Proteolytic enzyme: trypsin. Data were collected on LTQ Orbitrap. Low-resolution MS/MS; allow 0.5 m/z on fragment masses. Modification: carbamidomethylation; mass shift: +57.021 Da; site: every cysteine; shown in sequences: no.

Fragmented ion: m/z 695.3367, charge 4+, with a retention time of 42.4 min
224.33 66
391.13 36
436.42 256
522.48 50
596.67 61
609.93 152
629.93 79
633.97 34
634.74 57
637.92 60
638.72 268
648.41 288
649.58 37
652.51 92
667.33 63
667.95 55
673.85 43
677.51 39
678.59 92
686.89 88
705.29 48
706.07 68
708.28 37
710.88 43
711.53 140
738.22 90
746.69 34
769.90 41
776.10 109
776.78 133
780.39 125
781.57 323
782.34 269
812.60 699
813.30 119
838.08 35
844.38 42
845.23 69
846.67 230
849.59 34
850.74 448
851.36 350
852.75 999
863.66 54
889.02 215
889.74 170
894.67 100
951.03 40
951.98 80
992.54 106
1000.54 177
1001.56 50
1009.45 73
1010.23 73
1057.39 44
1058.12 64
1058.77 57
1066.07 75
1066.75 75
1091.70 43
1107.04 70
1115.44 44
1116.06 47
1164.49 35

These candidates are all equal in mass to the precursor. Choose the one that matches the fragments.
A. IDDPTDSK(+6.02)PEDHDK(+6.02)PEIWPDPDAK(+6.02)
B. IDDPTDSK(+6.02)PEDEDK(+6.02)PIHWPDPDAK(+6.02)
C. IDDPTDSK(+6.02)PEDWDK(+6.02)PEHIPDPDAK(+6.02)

Answer: C (IDDPTDSK(+6.02)PEDWDK(+6.02)PEHIPDPDAK(+6.02)).

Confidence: 99%
Fragment annotation: {"224.33": "y(2)", "436.42": "y(4)", "629.93": "y(11)^2+", "648.41": "y(6)", "649.58": "y(6) M+1", "678.59": "y(12)-18^2+", "780.39": "y(13)^2+ or y(20)^3+", "812.60": "y(21)^3+", "838.08": "y(14)^2+", "850.74": "y(22)^3+", "852.75": "b(22)^3+", "951.03": "y(16)^2+", "1000.54": "b(17)-18^2+", "1066.07": "b(18)^2+"}